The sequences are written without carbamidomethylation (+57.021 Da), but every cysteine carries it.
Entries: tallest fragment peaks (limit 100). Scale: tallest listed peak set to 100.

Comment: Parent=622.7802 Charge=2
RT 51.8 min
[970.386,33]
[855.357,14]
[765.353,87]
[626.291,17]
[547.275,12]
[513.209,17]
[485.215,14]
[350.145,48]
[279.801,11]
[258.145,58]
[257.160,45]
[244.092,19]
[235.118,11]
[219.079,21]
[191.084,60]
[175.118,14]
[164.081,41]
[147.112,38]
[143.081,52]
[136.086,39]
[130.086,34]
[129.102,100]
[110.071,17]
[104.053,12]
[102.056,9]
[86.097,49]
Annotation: 147.11 [y1], 164.08 [b1], 235.12 [b2], 350.15 [b3], 513.21 [b4], 626.29 [b5], 855.36 [b7], 970.39 [b8], 129.10 [y1-H2O], 130.09 [y1-NH3], 257.16 [y2-H2O], 258.15 [y2-NH3], 136.09 [a1], 485.22 [a4], 244.09 [int. DQ], 86.10 [immonium L/I], 110.07 [immonium H]
Candidate: [Delta:H(2)C(2)]-HADYLNDDQK (fairly confident, 90%)
PTMs: an acetaldehyde adduct on the N-terminus
Calculated monoisotopic mass: 1243.5469 Da
Matched intensity: 68%
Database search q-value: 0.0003
Protein: Unconventional myosin-Va (Myo5a, Q99104)
Position in protein: 1517-1526
Residues the ladder does not order: N6-D7

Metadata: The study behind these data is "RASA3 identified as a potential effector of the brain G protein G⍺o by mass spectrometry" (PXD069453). The sample was taken from Mus musculus. Conditions of this sample: material: whole brain lysate immunoprecipitate; treatment: control IgG IP; extract: gel plug in-gel tryptic digest. Protein digestion was performed with trypsin. The instrument was Q Exactive Plus.